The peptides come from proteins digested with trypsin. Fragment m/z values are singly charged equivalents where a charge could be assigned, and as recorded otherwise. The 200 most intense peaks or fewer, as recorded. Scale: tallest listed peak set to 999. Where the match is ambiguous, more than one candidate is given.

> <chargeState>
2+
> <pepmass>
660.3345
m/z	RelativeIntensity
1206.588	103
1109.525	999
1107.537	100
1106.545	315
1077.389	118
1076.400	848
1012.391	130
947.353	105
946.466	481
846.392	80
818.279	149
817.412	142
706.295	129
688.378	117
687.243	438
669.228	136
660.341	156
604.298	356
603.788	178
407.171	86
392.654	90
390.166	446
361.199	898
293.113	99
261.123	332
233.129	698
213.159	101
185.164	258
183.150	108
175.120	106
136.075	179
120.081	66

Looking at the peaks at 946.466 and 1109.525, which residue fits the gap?
They sit 163.059 apart, and that matches tyrosine (Y) (residue mass 163.063).

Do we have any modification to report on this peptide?
No modifications to list.

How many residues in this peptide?
10 residues in total.

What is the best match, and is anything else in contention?
LPYEEVLDWR, 99%

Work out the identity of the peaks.
1109.53 y8
361.20 y2
946.47 y7
390.17 internal-PYE
136.08 immonium Y
603.79 y9 2+
817.41 y6
688.38 y5
183.15 a2
175.12 y1
1206.59 y9

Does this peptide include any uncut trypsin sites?
Missed sites: 0.

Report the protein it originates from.
glucuronosyl-galactosyl-proteoglycan 4-alpha-N-acetylglucosaminyltransferase (LOC113493550, A0A7E5VGF1, Trichoplusia ni), residues 470 to 479.

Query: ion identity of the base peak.
m/z 1109.525 is assigned as y8, that is, the last 8 residues (YEEVLDWR), charge 1+.